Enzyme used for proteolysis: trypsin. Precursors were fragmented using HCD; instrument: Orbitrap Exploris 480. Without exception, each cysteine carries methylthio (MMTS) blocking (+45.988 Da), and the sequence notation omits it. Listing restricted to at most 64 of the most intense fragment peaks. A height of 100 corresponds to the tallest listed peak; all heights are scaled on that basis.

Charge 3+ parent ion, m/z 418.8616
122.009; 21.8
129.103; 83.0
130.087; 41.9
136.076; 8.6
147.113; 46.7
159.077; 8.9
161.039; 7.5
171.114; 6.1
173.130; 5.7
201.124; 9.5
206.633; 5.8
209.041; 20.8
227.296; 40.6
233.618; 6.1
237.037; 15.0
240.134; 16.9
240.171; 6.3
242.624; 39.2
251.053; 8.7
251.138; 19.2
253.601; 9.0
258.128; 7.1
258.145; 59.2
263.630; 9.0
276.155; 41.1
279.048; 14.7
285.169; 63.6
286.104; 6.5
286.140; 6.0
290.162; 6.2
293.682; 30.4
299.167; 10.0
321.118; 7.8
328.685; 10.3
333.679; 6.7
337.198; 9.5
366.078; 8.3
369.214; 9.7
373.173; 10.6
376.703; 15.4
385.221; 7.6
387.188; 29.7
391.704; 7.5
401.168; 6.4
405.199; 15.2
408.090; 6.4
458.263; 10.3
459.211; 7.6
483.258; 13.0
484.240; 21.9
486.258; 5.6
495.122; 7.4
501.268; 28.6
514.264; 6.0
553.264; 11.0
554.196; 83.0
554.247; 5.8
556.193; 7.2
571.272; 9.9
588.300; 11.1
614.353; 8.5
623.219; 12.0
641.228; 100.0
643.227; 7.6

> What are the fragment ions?
mz,ion
147.113,y1
276.155,y2
405.199,y3
554.196,y4
641.228,y5
321.118,y5^2
129.103,b2^2
501.268,b4
251.138,b4^2
614.353,b5
130.087,y1-NH3
258.145,y2-H2O
387.188,y3-H2O
623.219,y5-H2O
240.171,b2-NH3
369.214,b3-NH3
483.258,b4-H2O
484.240,b4-NH3
242.624,b4-NH3^2
299.167,b5-NH3^2
173.130,int. LS-CO
201.124,int. LS
209.041,int. SC-CO
237.037,int. SC
251.053,int. CE-CO
279.048,int. CE
366.078,int. SCE
373.173,int. KED
408.090,int. CEE
486.258,int. KEDL
495.122,int. SCEE

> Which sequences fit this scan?
KKEDLSCEEK [0.99]

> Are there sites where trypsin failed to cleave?
2 (after K1 and K2).

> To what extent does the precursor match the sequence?
The calculated m/z is 418.8617, so the error is -0.2 ppm.